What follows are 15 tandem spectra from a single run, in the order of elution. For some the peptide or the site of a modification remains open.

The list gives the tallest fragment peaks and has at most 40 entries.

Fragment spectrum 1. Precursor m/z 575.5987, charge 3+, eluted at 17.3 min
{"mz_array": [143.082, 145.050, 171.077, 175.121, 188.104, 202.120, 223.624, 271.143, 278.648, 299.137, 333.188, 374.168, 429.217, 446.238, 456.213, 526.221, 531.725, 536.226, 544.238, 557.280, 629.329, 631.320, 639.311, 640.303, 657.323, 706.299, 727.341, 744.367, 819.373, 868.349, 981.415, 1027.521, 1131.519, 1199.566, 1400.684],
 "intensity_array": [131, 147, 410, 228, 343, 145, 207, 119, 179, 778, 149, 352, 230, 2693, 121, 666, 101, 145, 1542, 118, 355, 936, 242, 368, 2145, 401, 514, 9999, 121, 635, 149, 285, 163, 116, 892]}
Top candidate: none found

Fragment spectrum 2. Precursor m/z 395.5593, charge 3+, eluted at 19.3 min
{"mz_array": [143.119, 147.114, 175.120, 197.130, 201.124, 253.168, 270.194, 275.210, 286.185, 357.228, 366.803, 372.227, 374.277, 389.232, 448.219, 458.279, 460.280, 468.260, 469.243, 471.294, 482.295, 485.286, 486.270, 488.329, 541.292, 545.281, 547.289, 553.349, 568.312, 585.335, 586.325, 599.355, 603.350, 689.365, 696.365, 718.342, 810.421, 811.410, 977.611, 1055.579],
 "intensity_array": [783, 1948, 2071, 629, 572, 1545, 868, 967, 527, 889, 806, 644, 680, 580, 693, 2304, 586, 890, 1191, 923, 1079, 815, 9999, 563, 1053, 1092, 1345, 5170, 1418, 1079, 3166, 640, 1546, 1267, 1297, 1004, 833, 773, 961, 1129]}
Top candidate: LRSEIDN(-nh3)VKK
Probability: 0.70
Close rivals: something else, 0.30
Peak identities:
- y1 +K, 147.11
- y2 +K, 275.21
- y3 +V, 374.28
- y4 +N(-nh3), 471.29
- y5 +D, 586.33
- b2 +LR, 270.19
- b3 +S, 357.23
- b4 +E, 486.27
- b5 +I, 599.36
- b7 +DN(-nh3), 811.41
- y5-H2O, 568.31
- b2-NH3, 253.17
- b4-H2O, 468.26
- b4-NH3, 469.24
- b6-H2O, 696.37

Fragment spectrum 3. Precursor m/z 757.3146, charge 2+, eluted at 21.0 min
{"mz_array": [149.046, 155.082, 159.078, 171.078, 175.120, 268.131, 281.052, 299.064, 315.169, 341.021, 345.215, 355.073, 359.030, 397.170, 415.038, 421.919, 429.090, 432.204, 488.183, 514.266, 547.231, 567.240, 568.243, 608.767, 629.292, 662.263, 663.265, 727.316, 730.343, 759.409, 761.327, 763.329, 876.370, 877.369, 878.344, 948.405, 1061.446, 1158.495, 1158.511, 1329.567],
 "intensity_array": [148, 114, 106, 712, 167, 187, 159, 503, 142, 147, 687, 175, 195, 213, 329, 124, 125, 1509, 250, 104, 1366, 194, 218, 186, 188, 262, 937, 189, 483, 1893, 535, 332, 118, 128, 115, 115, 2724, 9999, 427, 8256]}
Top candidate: GEP(ox)GP(ox)PADVDDC(cam)PR
Probability: 0.20
Close rivals: GEP(ox)GPP(ox)ADVDDC(cam)PR, 0.20; something else, 0.60
The fragments leave the site open.
Peak identities under the best match:
- y1 +R, 175.12
- y3 +C(cam)P, 432.20
- y4 +D, 547.23
- y5 +D, 662.26
- y6 +V, 761.33
- b6, 567.24
- a2, 159.08

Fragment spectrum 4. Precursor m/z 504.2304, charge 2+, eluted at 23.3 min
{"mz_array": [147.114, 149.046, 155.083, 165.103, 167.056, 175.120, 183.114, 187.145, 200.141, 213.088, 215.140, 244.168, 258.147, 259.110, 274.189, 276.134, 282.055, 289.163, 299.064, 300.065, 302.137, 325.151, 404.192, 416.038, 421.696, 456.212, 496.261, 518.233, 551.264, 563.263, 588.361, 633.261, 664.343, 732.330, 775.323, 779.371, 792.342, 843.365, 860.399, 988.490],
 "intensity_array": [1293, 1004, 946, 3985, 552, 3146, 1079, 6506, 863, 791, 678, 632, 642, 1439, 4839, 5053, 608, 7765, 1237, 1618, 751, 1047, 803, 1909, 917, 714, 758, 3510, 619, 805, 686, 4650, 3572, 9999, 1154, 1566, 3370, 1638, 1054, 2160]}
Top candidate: FQVDNN(deam)NR
Probability: 0.95
Error: -0.6 ppm
Protein match: Alpha-2-macroglobulin (A2M, P01023)
Organism: Homo sapiens
Peak identities:
- y1 +R, 175.12
- y2 +N, 289.16
- y3 +N(deam), 404.19
- y4 +N, 518.23
- y5 +D, 633.26
- y6 +V, 732.33
- y7 +Q, 860.40
- b2 +FQ, 276.13
- y7-NH3, 843.37
- y7-H2O^2, 421.70
- b2-NH3, 259.11

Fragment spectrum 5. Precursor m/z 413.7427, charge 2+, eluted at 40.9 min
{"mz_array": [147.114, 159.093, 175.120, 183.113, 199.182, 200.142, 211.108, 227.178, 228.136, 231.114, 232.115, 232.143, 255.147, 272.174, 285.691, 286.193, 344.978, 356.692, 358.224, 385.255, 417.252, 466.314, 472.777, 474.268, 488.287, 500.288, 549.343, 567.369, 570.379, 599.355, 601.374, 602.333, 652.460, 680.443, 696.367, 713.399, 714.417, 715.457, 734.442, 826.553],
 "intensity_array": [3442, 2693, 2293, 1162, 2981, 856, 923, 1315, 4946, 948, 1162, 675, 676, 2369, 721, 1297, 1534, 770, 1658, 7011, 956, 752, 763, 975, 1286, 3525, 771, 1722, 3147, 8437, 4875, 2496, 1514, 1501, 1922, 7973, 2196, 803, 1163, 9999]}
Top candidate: LNVN(deam)LPR
Probability: 0.99
Error: -0.0 ppm
Peak identities:
- y1 +R, 175.12
- y2 +P, 272.17
- y3 +L, 385.26
- y4 +N(deam), 500.29
- y5 +V, 599.36
- y6 +N, 713.40
- b2 +LN, 228.14
- y2-NH3, 255.15
- y6-NH3, 696.37
- b2-NH3, 211.11
- a2, 200.14

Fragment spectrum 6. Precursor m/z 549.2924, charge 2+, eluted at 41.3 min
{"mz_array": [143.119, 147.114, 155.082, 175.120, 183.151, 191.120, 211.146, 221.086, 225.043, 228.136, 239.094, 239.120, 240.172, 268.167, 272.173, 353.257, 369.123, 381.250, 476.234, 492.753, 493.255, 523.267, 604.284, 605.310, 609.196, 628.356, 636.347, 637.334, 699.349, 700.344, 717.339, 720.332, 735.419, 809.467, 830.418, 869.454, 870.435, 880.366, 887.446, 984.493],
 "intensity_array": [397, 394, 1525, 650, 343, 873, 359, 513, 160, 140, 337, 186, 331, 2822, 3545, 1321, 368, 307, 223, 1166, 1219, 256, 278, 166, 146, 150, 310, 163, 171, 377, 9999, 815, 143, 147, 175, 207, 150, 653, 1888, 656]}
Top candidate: IPGLP(ox)GAP(ox)GMR
Probability: 0.65
Close rivals: IPGLP(ox)GAPGM(ox)R, 0.10; something else, 0.25
The fragments leave the site open.
Peak identities under the best match:
- y1 +R, 175.12
- y4 +P(ox)GM, 476.23
- y6 +GA, 604.28
- y7 +P(ox), 717.34
- y8 +L, 830.42
- y9 +G, 887.45
- y10 +P, 984.49
- y10^2, 492.75
- b2 +IP, 211.15
- b3 +G, 268.17
- b4 +L, 381.25
- b8, 735.42
- y9-NH3, 870.44
- a2, 183.15
- a3, 240.17
- a4, 353.26
- PG internal, 155.08
- y10^2 M+1, 493.26

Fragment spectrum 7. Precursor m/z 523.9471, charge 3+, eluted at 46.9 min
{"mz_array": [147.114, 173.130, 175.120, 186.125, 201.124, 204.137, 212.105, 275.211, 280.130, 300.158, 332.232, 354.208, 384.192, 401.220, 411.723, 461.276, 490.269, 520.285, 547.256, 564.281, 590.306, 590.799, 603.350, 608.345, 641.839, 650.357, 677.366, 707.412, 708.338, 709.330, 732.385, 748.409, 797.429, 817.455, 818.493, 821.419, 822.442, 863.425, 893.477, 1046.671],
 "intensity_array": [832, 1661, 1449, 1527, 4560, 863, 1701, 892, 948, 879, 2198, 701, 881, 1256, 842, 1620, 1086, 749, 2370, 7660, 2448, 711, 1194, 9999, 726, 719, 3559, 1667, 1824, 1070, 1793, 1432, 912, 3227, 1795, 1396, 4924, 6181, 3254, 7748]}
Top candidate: KGTNYLADVFEK(cam)K
Probability: 0.60
Close rivals: KGTNYLADVFE(cam)KK, 0.05; KGTNYLADVFEKK(cam), 0.05; something else, 0.30
The fragments leave the site open.
Peak identities under the best match:
- y1 +K, 147.11
- y2 +K(cam), 332.23
- y3 +E, 461.28
- y4 +F, 608.35
- y5 +V, 707.41
- y5^2, 354.21
- y6 +D, 822.44
- y6^2, 411.72
- y7 +A, 893.48
- b2 +KG, 186.13
- b4 +TN, 401.22
- b5 +Y, 564.28
- b6 +L, 677.37
- b7 +A, 748.41
- b8 +D, 863.43
- b4-NH3, 384.19
- b5-NH3, 547.26
- LAD internal, 300.16

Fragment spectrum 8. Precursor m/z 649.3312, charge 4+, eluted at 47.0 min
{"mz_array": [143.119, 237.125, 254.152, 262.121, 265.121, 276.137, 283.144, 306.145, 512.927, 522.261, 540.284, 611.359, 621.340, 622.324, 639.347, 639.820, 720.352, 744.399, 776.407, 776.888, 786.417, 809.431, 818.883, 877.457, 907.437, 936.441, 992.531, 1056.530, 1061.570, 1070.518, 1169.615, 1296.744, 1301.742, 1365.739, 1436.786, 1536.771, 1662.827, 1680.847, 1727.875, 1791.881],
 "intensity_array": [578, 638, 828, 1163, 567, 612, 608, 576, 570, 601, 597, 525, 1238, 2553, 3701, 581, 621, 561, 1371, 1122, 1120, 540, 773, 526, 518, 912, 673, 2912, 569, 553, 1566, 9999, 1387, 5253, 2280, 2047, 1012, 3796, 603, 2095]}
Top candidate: QK(me)PDGVFQEDAPVIHQEM(ox)IGGLR
Probability: 0.35
Close rivals: something else, 0.65
Peak identities:
- y9, 1056.53
- y10 +I, 1169.62
- y12 +PV, 1365.74
- y13 +A, 1436.79
- y14^2 +D, 776.41
- y15 +E, 1680.85
- b5, 540.28
- b6 +V, 639.35
- b7 +F, 786.42
- b9^2 +QE, 522.26
- y9-CH4SO, 992.53
- y12-CH4SO, 1301.74
- y15-H2O, 1662.83
- y16-NH3, 1791.88
- b2-NH3, 254.15
- b6-H2O, 621.34
- b6-NH3, 622.32
- a6, 611.36
- FQ internal, 276.14

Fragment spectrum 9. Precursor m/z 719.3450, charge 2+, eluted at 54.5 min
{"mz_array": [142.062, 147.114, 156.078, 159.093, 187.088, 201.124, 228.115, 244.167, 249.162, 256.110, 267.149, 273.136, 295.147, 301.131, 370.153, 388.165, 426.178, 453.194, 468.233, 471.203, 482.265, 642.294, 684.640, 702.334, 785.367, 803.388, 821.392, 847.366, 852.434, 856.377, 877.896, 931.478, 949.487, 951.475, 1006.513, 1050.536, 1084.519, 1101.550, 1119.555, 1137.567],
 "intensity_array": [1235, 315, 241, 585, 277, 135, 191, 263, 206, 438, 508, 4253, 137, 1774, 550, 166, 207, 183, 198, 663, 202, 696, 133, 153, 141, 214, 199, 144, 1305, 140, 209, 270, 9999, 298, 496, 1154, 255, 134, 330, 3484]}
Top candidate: (cam)-GWSTPPIC(cam)SFTK
Probability: 0.65
Close rivals: something else, 0.35
Peak identities:
- y1 +K, 147.11
- y4 +SFT, 482.27
- y5 +C(cam), 642.29
- y7 +PI, 852.43
- y8 +P, 949.49
- y9 +T, 1050.54
- y10 +S, 1137.57
- b2 +(cam)-GW, 301.13
- b3 +S, 388.17
- y8-H2O, 931.48
- y10-H2O, 1119.56
- b3-H2O, 370.15
- b4-H2O, 471.20
- a2, 273.14
- PPIC(cam) internal, 468.23
- PPIC(cam)SF internal, 702.33
- imm. W, 159.09

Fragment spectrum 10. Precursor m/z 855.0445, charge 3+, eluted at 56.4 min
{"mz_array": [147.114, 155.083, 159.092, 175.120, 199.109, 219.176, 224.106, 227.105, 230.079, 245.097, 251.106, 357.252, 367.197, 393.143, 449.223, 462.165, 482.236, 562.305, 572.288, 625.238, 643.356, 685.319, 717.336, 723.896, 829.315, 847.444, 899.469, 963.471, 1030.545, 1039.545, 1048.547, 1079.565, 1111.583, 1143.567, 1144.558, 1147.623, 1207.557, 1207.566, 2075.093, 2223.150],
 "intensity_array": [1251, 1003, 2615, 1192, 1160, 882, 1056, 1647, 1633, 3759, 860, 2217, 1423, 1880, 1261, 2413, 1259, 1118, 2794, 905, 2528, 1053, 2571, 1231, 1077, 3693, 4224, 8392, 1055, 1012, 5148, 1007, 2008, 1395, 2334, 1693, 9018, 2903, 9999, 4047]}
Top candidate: NDYSYWLSTPEPM(ox)PM(ox)SM(ox)QPLK
Probability: 0.15
Close rivals: NDYSYWLSTPEP(ox)MPM(ox)SM(ox)QPLK, 0.10; something else, 0.75
The fragments leave the site open.
Peak identities under the best match:
- y1 +K, 147.11
- y3 +PL, 357.25
- y8, 963.47
- y8^2, 482.24
- y10 +PM(ox), 1207.56
- y12^2 +PE, 717.34
- b2 +ND, 230.08
- b3 +Y, 393.14
- b6 +SYW, 829.32
- y8-CH4SO, 899.47
- y10-CH4SO, 1143.57
- b4-H2O, 462.17
- b5-H2O, 625.24
- imm. W, 159.09

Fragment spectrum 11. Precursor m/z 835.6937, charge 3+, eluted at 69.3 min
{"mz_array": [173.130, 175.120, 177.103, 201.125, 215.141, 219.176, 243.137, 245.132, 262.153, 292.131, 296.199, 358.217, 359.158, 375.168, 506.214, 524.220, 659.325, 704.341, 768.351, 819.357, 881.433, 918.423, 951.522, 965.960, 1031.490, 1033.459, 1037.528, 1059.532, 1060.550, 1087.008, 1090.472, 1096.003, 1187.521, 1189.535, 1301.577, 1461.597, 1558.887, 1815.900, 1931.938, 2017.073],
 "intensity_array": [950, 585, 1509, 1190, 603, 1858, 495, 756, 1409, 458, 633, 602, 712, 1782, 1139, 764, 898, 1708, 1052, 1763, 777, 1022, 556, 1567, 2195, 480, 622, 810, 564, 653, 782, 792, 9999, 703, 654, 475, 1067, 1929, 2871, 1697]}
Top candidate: (cam)-FSTMPFLYC(cam)NPGDVC(cam)YYASR
Probability: 0.70
Close rivals: something else, 0.30
Peak identities:
- y1 +R, 175.12
- y2 +S, 262.15
- y5 +YYA, 659.33
- y6 +C(cam), 819.36
- y7 +V, 918.42
- y8 +D, 1033.46
- y9 +G, 1090.47
- y10 +P, 1187.52
- y11 +N, 1301.58
- y12 +C(cam), 1461.60
- b2 +(cam)-FS, 292.13
- b4 +TM, 524.22
- b6 +PF, 768.35
- b7 +L, 881.43
- b3-H2O, 375.17
- b4-H2O, 506.21
- a1, 177.10
- PF internal, 245.13
- PFL internal, 358.22

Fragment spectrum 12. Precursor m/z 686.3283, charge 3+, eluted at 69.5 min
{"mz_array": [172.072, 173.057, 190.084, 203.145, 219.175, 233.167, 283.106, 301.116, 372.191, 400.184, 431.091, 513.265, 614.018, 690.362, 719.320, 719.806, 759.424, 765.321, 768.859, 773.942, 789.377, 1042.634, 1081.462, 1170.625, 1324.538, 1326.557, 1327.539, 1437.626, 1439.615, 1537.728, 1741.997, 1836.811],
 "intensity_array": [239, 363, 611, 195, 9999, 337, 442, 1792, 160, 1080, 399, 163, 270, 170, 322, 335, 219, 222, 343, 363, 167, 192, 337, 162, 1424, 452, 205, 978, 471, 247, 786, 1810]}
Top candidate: NGVELSATRKNASN(deam)M(ox)EYR
Probability: 0.35
Close rivals: NGVELSATRKN(deam)ASNM(ox)EYR, 0.05; something else, 0.60
Peak identities under the best match:
- b2 +NG, 172.07
- b4 +VE, 400.18
- b5 +L, 513.27
- b11, 1170.63
- a4, 372.19

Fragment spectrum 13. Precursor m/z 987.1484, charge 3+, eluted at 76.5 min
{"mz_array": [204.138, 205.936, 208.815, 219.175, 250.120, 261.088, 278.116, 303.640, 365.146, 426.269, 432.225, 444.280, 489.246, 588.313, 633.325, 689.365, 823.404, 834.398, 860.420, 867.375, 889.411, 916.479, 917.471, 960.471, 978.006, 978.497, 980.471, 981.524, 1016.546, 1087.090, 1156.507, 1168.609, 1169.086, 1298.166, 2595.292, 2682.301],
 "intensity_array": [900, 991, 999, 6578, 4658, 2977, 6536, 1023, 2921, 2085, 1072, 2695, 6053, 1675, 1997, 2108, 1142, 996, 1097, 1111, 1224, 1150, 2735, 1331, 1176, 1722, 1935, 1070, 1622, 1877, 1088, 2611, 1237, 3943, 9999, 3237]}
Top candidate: unknown

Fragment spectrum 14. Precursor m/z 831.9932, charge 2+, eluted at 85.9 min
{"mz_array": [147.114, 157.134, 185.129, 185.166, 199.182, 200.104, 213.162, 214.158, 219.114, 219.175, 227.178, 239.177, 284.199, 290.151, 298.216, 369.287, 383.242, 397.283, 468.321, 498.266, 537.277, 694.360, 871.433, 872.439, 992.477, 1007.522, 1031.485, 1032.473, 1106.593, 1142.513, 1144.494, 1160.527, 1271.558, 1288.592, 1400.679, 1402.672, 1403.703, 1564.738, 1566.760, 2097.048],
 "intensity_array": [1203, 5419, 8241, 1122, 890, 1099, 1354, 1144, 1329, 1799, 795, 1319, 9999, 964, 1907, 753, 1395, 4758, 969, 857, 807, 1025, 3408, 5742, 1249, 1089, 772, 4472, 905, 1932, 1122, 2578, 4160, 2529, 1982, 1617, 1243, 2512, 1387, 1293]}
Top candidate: ALTGH(cam)LEEVVLALLK
Probability: 0.35
Close rivals: something else, 0.65
Peak identities:
- y1 +K, 147.11
- b2 +AL, 185.13
- b5 +TGH(cam), 537.28
- b9, 1007.52
- b10 +V, 1106.59
- a2, 157.13

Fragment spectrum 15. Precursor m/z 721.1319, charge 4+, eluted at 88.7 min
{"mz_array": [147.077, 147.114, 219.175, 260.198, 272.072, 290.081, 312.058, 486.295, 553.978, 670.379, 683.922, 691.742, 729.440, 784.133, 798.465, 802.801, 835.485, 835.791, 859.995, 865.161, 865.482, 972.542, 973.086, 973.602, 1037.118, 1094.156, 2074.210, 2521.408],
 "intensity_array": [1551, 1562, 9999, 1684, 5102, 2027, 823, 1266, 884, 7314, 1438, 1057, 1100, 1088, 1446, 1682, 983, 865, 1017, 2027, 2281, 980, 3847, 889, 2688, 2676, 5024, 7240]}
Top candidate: EC(cam)AN(deam)GYLELLDHVLLTLQKPSPELK
Probability: 0.70
Close rivals: EC(cam)ANGYLELLDHVLLTLQ(deam)KPSPELK, 0.05; something else, 0.25
The fragments leave the site open.
Peak identities under the best match:
- y1 +K, 147.11
- y2 +L, 260.20
- y4 +PE, 486.30
- y6 +PS, 670.38
- y7 +K, 798.47
- y12^2, 683.92
- y18^2, 1037.12
- y18^3, 691.74
- y19^3 +L, 729.44
- y21^3 +GY, 802.80
- y22 +N(deam), 2521.41
- b2 +EC(cam), 290.08
- b2-H2O, 272.07

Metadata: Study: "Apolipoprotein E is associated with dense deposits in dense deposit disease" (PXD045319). The sample derives from Homo sapiens. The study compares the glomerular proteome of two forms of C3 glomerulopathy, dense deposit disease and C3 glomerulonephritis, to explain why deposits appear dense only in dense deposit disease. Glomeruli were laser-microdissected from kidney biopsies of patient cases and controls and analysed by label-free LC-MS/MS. FFPE kidney sections; glomeruli laser-microdissected, heat-extracted in Tris/zwittergent, reduced (TCEP), alkylated, trypsin/LysC digested; nanoLC C18 80-min gradient, DDA on Orbitrap Exploris 480 or Q Exactive HF. Sample conditions: material: laser-microdissected glomeruli (FFPE kidney biopsy); clinical group: C3 glomerulonephritis. The digesting enzyme was trypsin.